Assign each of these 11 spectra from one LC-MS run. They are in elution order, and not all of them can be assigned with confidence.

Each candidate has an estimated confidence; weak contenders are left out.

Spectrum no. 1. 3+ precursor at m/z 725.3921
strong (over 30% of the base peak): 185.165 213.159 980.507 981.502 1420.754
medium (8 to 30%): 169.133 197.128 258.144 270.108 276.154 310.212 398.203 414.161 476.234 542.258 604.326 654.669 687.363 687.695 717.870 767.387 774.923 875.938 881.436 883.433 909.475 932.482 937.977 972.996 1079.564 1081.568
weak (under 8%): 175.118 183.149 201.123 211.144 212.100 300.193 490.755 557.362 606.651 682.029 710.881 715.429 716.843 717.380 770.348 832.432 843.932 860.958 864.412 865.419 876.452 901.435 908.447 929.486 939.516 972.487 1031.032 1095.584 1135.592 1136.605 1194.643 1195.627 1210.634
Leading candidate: VISGPGDKPMIVVNYKGE(+14.02)EK, highly likely
Theoretical neutral mass: 2173.1453 Da
Precursor error: +4.2 ppm
Matched peaks: y2 = 276.154, y4 = 476.234, y5 = 604.326, y6 = 767.387, y7 = 881.436, y8 = 980.507, y8++ = 490.755, y9 = 1079.564, y12 = 1420.754, y12++ = 710.881, y13++ = 774.923, y14++ = 832.432, y15++ = 860.958, y16++ = 909.475, y17++ = 937.977, y18++ = 981.502, y18+++ = 654.669, b2 = 213.159, b3 = 300.193, b11 = 1095.584, b12 = 1194.643, y2-H2O = 258.144, y7-NH3 = 864.412, y17-NH3++ = 929.486, y18-H2O++ = 972.487, y18-NH3++ = 972.996, a2 = 185.165, int(IS) = 201.123, int(PGD) = 270.108, int(PGDK) = 398.203

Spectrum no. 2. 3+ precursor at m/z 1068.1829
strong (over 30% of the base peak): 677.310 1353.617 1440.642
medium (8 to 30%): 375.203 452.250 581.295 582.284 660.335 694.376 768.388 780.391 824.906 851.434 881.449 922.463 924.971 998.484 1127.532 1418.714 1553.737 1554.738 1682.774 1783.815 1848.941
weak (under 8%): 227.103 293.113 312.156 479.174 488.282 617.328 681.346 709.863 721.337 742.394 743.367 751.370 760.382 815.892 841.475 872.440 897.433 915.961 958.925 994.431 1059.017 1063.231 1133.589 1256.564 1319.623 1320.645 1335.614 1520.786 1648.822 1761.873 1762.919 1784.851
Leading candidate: IKENKEVYEGEVTELSPEETESVTGGYGK selected as M+1, almost certain
Theoretical neutral mass: 3200.5249 Da
Matched peaks: y6 = 582.284, y7 = 681.346, y8 = 768.388, y9 = 897.433, y10 = 998.484, y11 = 1127.532, y12 = 1256.564, y13 = 1353.617, y13++ = 677.310, y14 = 1440.642, y15 = 1553.737, y16 = 1682.774, y17 = 1783.815, b7 = 841.475, b9 = 1133.589, b11 = 1319.623, b11++ = 660.335, b12 = 1418.714, b12++ = 709.863, b13++ = 760.382, b14 = 1648.822, b14++ = 824.906, b15 = 1761.873, b15++ = 881.449, b16 = 1848.941, b16++ = 924.971, y8-NH3 = 751.370, y13-H2O = 1335.614, b14-H2O++ = 815.892, b15-H2O++ = 872.440, b16-H2O++ = 915.961, int(PE) = 227.103, int(YE) = 293.113, int(YEGE) = 479.174, y15 isotope = 1554.738

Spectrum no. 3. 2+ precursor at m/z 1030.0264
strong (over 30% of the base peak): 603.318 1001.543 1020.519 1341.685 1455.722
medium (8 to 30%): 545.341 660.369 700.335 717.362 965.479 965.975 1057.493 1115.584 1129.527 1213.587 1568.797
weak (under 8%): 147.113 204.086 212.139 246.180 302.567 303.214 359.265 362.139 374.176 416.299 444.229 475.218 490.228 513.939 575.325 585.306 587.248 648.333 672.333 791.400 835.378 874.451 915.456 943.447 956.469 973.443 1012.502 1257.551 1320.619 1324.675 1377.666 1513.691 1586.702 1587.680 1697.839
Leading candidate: KTMEINPENPIMDELRK selected as M+1, almost certain
Theoretical neutral mass: 2057.0285 Da
Matched peaks: y1 = 147.113, y2 = 303.214, y3 = 416.299, y4 = 545.341, y5 = 660.369, y6 = 791.400, y8 = 1001.543, y9 = 1115.584, y11 = 1341.685, y12 = 1455.722, y13 = 1568.797, y14 = 1697.839, y16++ = 965.479, b4 = 490.228, b5 = 603.318, b6 = 717.362, b8 = 943.447, b9 = 1057.493, b13 = 1513.691, b16++ = 956.469, y11-NH3 = 1324.675, b2-H2O = 212.139, b5-H2O = 585.306, b6-NH3 = 700.335, a5 = 575.325, a8 = 915.456, precursor-H2O++ = 1020.519, int(TME) = 362.139, int(MEI) = 374.176, int(TMEI) = 475.218, y16++ isotope = 965.975

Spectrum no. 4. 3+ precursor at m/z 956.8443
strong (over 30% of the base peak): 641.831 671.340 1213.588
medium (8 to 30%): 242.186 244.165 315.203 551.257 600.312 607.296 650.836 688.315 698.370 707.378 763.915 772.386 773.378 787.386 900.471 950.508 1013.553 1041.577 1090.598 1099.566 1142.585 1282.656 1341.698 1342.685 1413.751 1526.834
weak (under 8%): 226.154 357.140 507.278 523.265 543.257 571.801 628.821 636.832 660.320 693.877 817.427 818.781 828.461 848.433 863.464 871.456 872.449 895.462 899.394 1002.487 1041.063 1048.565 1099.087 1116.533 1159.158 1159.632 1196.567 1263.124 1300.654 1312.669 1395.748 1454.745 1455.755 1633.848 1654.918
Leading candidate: ALNDHHVLLEGTLLKPNMVT(-18.01)P(+15.99)GSQSAK, about even
Matched peaks: y8 = 773.378, y9 = 872.449, y13 = 1342.685, y14 = 1455.755, y20++ = 1041.577, y22++ = 1159.632, y25+++ = 895.462, b5 = 551.257, b6 = 688.315, b7 = 787.386, b8 = 900.471, b9 = 1013.553, b9++ = 507.278, b10 = 1142.585, b10++ = 571.801, b11++ = 600.312, b12 = 1300.654, b12++ = 650.836, b13 = 1413.751, b13++ = 707.378, b14 = 1526.834, b14++ = 763.915, b15 = 1654.918, b19++ = 1048.565, b24++ = 1282.656, y12-H2O = 1196.567, b12-H2O++ = 641.831, b13-H2O = 1395.748, b13-H2O++ = 698.370, a5 = 523.265, a6 = 660.320, int(KP) = 226.154, int(LK) = 242.186

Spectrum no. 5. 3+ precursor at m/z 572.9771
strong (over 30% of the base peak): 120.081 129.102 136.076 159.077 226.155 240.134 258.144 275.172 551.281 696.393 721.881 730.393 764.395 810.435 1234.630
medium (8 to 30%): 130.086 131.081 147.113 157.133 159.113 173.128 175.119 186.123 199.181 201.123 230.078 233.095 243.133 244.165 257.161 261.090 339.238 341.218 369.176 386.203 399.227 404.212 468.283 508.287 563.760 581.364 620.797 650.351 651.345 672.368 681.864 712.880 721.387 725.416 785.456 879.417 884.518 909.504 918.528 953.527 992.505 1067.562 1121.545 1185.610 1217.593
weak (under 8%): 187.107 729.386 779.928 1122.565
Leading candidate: no confident match

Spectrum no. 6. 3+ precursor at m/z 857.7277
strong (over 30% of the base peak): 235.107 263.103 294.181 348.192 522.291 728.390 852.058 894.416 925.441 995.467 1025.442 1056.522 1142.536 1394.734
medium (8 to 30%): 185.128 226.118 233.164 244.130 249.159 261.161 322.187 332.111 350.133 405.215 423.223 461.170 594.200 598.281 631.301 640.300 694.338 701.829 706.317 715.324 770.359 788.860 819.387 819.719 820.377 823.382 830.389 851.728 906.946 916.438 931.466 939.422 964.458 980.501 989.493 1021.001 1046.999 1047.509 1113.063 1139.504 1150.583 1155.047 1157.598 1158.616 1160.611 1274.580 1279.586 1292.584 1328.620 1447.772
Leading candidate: DFSDEKPLAW(+15.99)SHFTAEGDVEFK, about even; alternatively DFSDEKP(+15.99)LAWSHFTAEGDVEFK, less likely
Matched peaks for the leading candidate: y2 = 294.181, y3 = 423.223, y4 = 522.291, y6 = 694.338, y7 = 823.382, y8 = 894.416, y9 = 995.467, y10 = 1142.536, y11 = 1279.586, y11++ = 640.300, y14++ = 820.377, y16++ = 925.441, y17++ = 989.493, y20++ = 1155.047, y20+++ = 770.359, y21+++ = 819.387, b2 = 263.103, b3 = 350.133, b5 = 594.200, b11 = 1292.584, b12++ = 715.324, b13++ = 788.860, b16++ = 939.422, b18++ = 1025.442, b20++ = 1139.504, y3-H2O = 405.215, y11-H2O++ = 631.301, y16-H2O++ = 916.438, b11-H2O = 1274.580, b12-H2O++ = 706.317, b14-H2O++ = 830.389, a2 = 235.107, precursor-H2O+++ = 851.728, precursor-NH3+++ = 852.058, int(LA) = 185.128, int(SDE) = 332.111, y21+++ isotope = 819.719

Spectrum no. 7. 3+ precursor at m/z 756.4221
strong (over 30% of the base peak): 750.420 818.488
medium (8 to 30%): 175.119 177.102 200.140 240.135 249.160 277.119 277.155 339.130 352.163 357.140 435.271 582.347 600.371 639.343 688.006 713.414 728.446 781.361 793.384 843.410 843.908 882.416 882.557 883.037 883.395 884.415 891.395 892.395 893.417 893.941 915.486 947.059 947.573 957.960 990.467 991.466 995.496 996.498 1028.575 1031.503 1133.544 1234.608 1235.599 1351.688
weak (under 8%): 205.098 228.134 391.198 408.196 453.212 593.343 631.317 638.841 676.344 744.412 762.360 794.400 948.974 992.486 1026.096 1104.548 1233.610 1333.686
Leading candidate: no confident match

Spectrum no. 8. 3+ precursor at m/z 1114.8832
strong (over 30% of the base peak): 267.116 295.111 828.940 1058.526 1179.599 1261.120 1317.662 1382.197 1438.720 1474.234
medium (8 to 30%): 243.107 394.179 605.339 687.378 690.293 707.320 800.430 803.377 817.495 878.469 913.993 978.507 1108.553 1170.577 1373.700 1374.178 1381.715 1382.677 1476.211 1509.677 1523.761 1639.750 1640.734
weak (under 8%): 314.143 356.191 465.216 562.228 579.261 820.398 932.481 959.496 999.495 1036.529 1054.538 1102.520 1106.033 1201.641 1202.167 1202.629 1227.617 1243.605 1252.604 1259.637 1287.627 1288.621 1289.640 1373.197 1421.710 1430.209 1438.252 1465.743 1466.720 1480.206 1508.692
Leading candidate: YMVANQLYELC(+57.02)EAVGPDPTRSELVPAYVR selected as M+2, almost certain
Theoretical neutral mass: 3339.6268 Da
Matched peaks: y5 = 605.339, y7 = 817.495, y14++ = 800.430, y15++ = 828.940, y16++ = 878.469, y17++ = 913.993, y18++ = 978.507, y19++ = 1058.526, y21++ = 1179.599, y22++ = 1261.120, y23++ = 1317.662, y24++ = 1381.715, y25++ = 1438.720, y26++ = 1474.234, y27++ = 1523.761, b2 = 295.111, b3 = 394.179, b4 = 465.216, b5 = 579.261, b6 = 707.320, b7 = 820.398, y6-NH3 = 687.378, y21-H2O++ = 1170.577, y22-NH3++ = 1252.604, y24-NH3++ = 1373.197, y25-NH3++ = 1430.209, y26-NH3++ = 1465.743, b5-NH3 = 562.228, b6-NH3 = 690.293, b7-NH3 = 803.377, a2 = 267.116, precursor-NH3+++ = 1108.553, int(NQ) = 243.107, int(ANQ) = 314.143, int(NQL) = 356.191, y24-NH3++ isotope = 1373.700

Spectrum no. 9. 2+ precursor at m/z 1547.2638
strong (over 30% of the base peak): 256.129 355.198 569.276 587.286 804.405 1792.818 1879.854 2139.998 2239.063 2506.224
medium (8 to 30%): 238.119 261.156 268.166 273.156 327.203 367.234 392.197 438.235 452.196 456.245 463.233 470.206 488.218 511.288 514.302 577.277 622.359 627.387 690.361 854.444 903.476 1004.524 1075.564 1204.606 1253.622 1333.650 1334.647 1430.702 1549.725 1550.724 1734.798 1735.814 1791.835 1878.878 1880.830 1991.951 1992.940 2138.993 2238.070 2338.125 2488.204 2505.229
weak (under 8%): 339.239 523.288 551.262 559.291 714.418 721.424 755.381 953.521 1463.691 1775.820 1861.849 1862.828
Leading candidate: TM(+15.99)PAAVPAVVFLSGGQ(+0.98)SEEEATVNLNAMNK selected as M+1, more likely than not; alternatively TM(+15.99)PAAVPAVVFLSGGQSEEEATVNLNAMNK selected as M+2, less likely
Matched peaks for the leading candidate: y2 = 261.156, y3 = 392.197, y4 = 463.233, y5 = 577.277, y6 = 690.361, y7 = 804.405, y8 = 903.476, y9 = 1004.524, y10 = 1075.564, y11 = 1204.606, y12 = 1333.650, y14 = 1549.725, y16 = 1735.814, y17 = 1792.818, y18 = 1879.854, y19 = 1992.940, y20 = 2139.998, y21 = 2239.063, y22 = 2338.125, y24 = 2506.224, y24++ = 1253.622, b5 = 488.218, b6 = 587.286, b8 = 755.381, b9 = 854.444, b10 = 953.521, y18-H2O = 1861.849, y18-NH3 = 1862.828, y24-H2O = 2488.204, b5-H2O = 470.206, b6-CH4SO = 523.288, b6-H2O = 569.276, a6 = 559.291, int(AVP) = 268.166, int(VNL) = 327.203, int(VPAV) = 367.234, int(PAVVF) = 514.302, int(PAVVFL) = 627.387, y12 isotope = 1334.647, y14 isotope = 1550.724

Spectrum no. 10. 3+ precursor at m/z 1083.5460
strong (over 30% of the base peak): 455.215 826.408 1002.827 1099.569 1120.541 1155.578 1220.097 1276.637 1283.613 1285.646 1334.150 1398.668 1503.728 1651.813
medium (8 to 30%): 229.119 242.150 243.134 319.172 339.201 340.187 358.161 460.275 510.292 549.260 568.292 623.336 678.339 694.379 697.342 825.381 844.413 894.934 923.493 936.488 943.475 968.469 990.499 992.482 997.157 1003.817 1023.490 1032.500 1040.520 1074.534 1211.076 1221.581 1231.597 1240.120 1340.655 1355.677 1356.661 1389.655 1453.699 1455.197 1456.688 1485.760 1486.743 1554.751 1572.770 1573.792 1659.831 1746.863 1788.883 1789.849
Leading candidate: AGIPLEDLEFVQFHPTGIYGAGC(+57.02)LITEGSR selected as M+1, about even; alternatively AGLPLEDLEFVQFHPTGIYGAGC(+57.02)LITEGSR selected as M+1, about even
Matched peaks for the leading candidate: y3 = 319.172, y5 = 549.260, y9 = 992.482, y11 = 1120.541, y12 = 1283.613, y14 = 1453.699, y15 = 1554.751, y16 = 1651.813, y16++ = 826.408, y17 = 1788.883, y17++ = 894.934, y18++ = 968.469, y19++ = 1032.500, y21++ = 1155.578, y22++ = 1220.097, y23++ = 1276.637, y24++ = 1334.150, y25++ = 1398.668, y26++ = 1455.197, y27++ = 1503.728, y27+++ = 1002.827, y28+++ = 1040.520, b3 = 242.150, b4 = 339.201, y19-H2O++ = 1023.490, y22-H2O++ = 1211.076, y25-H2O++ = 1389.655, b7-H2O = 678.339, b27-NH3++ = 1456.688, int(DL) = 229.119, int(LE) = 243.134, int(PLE) = 340.187, int(LED) = 358.161, int(PLED) = 455.215, int(PLEDLE) = 697.342

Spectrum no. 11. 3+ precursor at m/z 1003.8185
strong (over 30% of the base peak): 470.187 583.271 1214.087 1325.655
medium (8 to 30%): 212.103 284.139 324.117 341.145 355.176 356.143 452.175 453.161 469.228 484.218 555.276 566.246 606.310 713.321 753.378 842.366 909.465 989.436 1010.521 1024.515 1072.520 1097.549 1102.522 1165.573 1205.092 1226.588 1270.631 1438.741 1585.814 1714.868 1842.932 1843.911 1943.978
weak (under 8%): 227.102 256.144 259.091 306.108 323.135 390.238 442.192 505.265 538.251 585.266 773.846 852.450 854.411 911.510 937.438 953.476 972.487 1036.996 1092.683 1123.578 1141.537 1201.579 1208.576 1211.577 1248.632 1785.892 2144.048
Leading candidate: NPEEIPWAEAGAE(+14.02)YIVESTGVFTDKDK, highly likely
Theoretical neutral mass: 3008.4291 Da
Precursor error: +1.5 ppm
Matched peaks: y3 = 390.238, y4 = 505.265, y5 = 606.310, y6 = 753.378, y7 = 852.450, y8 = 909.465, y9 = 1010.521, y10 = 1097.549, y11 = 1226.588, y12 = 1325.655, y13 = 1438.741, y18 = 1943.978, y18++ = 972.487, y19++ = 1036.996, y20 = 2144.048, y20++ = 1072.520, y21++ = 1165.573, y22++ = 1214.087, y23++ = 1270.631, b2 = 212.103, b3 = 341.145, b4 = 470.187, b5 = 583.271, b8 = 937.438, y11-H2O = 1208.576, y22-H2O++ = 1205.092, b3-H2O = 323.135, b3-NH3 = 324.117, b4-H2O = 452.175, b4-NH3 = 453.161, b5-NH3 = 566.246, a4 = 442.192, a5 = 555.276, int(PE) = 227.102, int(PW-CO) = 256.144, int(EE) = 259.091, int(PW) = 284.139, int(PWA) = 355.176, int(PEE) = 356.143, int(PEEI) = 469.228, int(PWAE) = 484.218

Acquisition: Proteins were subjected to digestion with trypsin. The measurements were made on Q Exactive HF.